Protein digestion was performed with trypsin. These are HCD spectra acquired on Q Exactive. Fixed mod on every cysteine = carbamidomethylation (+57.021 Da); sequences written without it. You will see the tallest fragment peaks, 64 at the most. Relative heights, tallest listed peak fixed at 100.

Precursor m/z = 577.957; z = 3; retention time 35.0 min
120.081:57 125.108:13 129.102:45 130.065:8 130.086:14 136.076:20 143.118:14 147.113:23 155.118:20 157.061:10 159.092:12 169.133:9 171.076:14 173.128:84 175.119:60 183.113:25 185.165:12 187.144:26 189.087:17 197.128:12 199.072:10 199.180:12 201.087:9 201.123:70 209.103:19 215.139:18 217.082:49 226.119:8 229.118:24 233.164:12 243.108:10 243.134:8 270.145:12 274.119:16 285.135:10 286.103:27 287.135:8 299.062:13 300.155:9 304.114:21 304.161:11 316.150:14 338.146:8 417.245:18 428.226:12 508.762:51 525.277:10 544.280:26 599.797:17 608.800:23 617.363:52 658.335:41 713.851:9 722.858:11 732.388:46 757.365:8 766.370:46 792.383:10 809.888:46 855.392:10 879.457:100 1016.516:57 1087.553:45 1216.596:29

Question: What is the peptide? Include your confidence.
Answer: LSSEVEAHFDSILER
P(correct): 99%
Other possibilities: nothing close

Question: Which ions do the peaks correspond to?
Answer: y1 (175.119); y2 (304.161); y3 (417.245); y5 (617.363); y6 (732.388); y7 (879.457); y8 (1016.516); y8^2 (508.762); y9 (1087.553); y9^2 (544.280); y10 (1216.596); y10^2 (608.800); y11^2 (658.335); y12^2 (722.858); y13^2 (766.370); y14^2 (809.888); b2 (201.123); y2-NH3 (287.135); y10-H2O^2 (599.797); y12-H2O^2 (713.851); y13-H2O^2 (757.365); b2-H2O (183.113); b3-H2O (270.145); a2 (173.128); int. SE-CO (189.087); int. SE-H2O (199.072); int. EA (201.087); int. AH (209.103); int. LE-CO (215.139); int. SE (217.082); int. EV (229.118); int. LE (243.134); int. HF (285.135); int. SSE-H2O (286.103); int. VEA (300.155); int. SSE (304.114); int. SEV (316.150); int. EAH (338.146); F immonium (120.081)

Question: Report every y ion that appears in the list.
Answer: y1, y2, y3, y5, y6, y7, y8, y9, y10, y11, y12, y13 and y14.